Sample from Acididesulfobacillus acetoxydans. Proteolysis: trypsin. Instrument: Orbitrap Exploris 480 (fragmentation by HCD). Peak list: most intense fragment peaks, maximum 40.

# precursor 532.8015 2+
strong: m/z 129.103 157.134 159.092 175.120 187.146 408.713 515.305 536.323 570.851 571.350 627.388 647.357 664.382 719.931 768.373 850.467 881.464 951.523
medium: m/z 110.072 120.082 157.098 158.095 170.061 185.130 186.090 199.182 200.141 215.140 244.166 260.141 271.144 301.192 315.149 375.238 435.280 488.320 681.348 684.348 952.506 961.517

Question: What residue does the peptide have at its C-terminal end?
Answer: The residue is arginine (R).

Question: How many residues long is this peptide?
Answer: Length: 8 residues.

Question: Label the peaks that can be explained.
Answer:
* 175.120 = y1+
* 536.323 = y4+
* 664.382 = y5+
* 850.467 = y6+
* 215.140 = b2+
* 158.095 = y1-NH3+
* 647.357 = y5-NH3+
* 187.146 = a2+
* 315.149 = int(WQ)
* 120.082 = F immonium
* 159.092 = W immonium

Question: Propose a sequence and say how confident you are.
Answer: LTWQTFLR (0.99)

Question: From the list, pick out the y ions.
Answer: y1, y4, y5 and y6.

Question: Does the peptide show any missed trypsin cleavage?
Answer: Missed sites: 0.

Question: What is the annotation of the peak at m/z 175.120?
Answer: Peak at m/z 175.120, assigned y1+: the last residue (R), charge 1+.